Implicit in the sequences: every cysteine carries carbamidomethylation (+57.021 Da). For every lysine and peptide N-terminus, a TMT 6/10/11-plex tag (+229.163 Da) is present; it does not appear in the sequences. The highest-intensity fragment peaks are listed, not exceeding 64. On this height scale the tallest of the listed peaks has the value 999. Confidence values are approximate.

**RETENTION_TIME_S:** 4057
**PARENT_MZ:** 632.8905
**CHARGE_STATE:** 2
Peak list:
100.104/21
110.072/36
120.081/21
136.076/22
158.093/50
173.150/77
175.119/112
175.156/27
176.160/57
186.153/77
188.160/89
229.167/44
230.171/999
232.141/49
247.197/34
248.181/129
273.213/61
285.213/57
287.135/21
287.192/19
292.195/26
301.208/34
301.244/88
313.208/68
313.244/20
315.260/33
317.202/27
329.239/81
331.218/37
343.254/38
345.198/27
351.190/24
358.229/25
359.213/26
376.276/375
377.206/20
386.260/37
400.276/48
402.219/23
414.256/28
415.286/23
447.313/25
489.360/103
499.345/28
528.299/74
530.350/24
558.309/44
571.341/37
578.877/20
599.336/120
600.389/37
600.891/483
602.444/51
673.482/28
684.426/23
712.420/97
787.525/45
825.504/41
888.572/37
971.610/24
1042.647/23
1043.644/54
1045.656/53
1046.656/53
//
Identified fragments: [(376.276, "y1 +K"), (489.360, "y2 +I"), (602.444, "y3 +L"), (673.482, "y4 +A"), (787.525, "y5 +N"), (888.572, "y6 +T"), (377.206, "b1 +M(+15.99)"), (414.256, "b2-CH4SO"), (528.299, "b3-CH4SO"), (599.336, "b4-CH4SO"), (712.420, "b5-CH4SO"), (825.504, "b6-CH4SO"), (600.891, "prec-CH4SO²⁺"), (230.171, "whole tag")]
Sequence: M(+15.99)TNALIK - very likely
Elemental formula: C50[13C]8H103N11[15N]2O15S | Theoretical neutral mass: 1263.7626 Da | Precursor mass error: +3.0 ppm | Share of listed intensity explained: 54% | Cleavages seen: 6 of 6 | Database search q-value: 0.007 | Source protein: Tr-type G domain-containing protein (EHUX00137_LOCUS10795, A0A7S3RYX1) | Organism: Emiliania huxleyi

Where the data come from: The biological material was derived from Emiliania huxleyi. The proteins had been digested by trypsin. Instrument used: Q Exactive HF. Fragmentation used: HCD.